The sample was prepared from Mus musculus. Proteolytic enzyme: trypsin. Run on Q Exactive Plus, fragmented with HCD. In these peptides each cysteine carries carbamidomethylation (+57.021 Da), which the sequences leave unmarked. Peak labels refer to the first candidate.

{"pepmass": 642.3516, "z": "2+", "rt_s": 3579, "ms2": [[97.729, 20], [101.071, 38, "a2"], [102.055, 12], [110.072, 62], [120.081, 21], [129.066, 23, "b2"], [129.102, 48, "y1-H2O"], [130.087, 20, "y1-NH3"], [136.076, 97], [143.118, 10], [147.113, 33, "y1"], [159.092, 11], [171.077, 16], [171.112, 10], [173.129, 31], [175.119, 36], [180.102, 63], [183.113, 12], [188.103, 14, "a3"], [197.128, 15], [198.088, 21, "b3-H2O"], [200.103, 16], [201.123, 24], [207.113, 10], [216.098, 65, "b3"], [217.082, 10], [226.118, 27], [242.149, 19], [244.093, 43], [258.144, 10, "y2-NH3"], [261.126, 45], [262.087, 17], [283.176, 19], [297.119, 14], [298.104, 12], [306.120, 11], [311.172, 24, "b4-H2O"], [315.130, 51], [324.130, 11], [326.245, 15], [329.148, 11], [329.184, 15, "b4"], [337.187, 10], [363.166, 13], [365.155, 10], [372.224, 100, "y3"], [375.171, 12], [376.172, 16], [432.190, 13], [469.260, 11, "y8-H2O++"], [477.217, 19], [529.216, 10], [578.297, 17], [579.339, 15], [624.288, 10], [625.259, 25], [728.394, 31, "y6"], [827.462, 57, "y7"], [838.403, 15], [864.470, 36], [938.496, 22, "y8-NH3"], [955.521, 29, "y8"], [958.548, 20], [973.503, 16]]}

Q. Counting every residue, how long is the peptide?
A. It has 12 residues.

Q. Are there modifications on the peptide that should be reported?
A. Negative.

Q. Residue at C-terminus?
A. Lysine (K)

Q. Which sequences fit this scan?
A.
  GASLQVDQLPQK: high, 99%

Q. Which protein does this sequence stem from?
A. Contactin associated protein-like 3 (Cntnap3, E9PY62), residues 889 to 900.

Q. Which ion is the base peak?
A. The peak at m/z 372.224 belongs to y3, i.e. the last 3 residues (PQK), charge 1+.

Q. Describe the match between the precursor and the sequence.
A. We calculate m/z 642.3513, so the error is +0.4 ppm.